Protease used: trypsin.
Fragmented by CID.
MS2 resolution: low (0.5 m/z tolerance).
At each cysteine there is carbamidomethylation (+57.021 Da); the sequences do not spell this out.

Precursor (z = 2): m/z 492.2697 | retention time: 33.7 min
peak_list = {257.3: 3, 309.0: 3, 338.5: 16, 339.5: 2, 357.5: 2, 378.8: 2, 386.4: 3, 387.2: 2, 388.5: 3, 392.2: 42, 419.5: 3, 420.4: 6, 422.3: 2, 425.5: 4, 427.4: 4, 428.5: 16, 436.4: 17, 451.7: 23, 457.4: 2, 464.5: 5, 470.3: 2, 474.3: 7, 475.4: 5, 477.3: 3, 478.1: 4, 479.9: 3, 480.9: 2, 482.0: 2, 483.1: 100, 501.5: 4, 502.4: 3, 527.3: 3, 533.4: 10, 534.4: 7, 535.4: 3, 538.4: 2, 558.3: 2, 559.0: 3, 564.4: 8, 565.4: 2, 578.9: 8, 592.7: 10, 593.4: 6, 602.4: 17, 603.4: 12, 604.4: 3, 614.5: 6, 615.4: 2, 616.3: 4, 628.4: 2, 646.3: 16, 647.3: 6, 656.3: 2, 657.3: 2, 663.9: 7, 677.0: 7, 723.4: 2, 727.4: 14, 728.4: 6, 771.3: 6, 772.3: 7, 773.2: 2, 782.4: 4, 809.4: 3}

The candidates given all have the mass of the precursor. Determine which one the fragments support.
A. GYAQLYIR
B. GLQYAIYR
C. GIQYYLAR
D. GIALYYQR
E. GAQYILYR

E, sequence GAQYILYR.

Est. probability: 0.99
Peak assignments:
mz,ion
483.1,precursor-H2O(2+)
392.2,a4
338.5,y2
646.3,b6
428.5,y6(2+)
727.4,y5
533.4,b5
564.4,y4
420.4,b4
728.4,y5 isotope
647.3,b6 isotope
809.4,b7
257.3,b3
565.4,y4 isotope
628.4,b6-H2O